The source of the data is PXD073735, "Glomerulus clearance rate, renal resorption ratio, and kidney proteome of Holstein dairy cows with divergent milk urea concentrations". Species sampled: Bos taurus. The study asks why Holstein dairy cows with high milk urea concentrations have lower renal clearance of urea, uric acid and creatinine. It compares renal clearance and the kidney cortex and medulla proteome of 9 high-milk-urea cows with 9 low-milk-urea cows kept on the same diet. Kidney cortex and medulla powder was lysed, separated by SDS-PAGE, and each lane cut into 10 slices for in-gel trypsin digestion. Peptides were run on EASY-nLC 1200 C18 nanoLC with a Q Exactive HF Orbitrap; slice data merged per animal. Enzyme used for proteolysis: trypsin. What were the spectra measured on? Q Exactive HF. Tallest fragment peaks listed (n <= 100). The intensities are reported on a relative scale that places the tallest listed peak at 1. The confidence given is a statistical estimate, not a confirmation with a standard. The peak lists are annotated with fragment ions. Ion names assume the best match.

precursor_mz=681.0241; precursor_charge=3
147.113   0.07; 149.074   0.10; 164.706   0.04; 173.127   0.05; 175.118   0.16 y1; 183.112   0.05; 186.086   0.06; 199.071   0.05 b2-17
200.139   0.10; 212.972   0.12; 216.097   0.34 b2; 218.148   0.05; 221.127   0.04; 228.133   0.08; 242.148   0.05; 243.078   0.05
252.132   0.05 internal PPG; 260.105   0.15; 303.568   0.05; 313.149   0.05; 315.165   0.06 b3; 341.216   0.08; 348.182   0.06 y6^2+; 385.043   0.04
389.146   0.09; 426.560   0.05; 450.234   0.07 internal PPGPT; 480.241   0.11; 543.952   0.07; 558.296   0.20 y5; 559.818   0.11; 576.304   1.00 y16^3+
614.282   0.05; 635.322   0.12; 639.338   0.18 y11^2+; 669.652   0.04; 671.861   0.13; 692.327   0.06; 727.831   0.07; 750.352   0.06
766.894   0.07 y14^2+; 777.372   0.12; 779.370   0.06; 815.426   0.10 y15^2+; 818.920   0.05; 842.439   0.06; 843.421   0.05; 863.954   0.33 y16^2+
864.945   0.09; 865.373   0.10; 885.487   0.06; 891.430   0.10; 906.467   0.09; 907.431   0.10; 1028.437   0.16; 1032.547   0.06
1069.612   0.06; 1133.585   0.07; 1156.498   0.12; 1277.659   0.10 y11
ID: SQVPPGPTPPLQFHPQGTR [99%]
Chemical formula: C92H141N27O26
Error: -1.8 ppm
Matched intensity: 44%
Bond coverage: 8 of 18
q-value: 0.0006
Measured neutral mass: 2040.050 Da
Looks chimeric with: MQEVVANLQYDDGSGMKR [z=3] - b2 260.11, b3 389.15, y6 635.32, y7 750.35, y9 1028.44, y10 1156.50